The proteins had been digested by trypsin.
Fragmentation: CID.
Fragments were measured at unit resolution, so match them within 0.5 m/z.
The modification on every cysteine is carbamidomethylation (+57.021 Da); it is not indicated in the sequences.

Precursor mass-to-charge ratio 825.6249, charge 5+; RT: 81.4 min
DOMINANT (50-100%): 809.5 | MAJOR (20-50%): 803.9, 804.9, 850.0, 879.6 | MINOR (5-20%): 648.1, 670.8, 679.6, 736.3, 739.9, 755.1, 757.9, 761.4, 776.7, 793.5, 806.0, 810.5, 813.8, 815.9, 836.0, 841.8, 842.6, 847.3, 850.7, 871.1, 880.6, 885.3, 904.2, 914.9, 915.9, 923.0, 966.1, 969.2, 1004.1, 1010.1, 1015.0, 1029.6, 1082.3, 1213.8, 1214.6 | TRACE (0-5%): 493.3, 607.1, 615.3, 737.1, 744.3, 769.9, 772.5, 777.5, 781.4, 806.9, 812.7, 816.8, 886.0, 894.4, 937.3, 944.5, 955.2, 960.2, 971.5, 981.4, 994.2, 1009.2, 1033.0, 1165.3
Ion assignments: 736.3: b13^2 | 803.9: y21-18^3 or y21-17^3 | 809.5: y21^3 | 847.3: y22^3 | 850.0: b15^2 | 885.3: y23^3 | 923.0: y24^3 | 966.1: y25^3 | 1165.3: y20^2 | 1213.8: y21^2
Possible identities: {"HLEGMSDQAIM[Oxidation]ELNLPTGIPIVYELDQNLKPTKPM[Oxidation]R": "50%", "HLEGM[Oxidation]SDQAIMELNLPTGIPIVYELDQNLKPTKPM[Oxidation]R": "35%"}
Localization is not certain.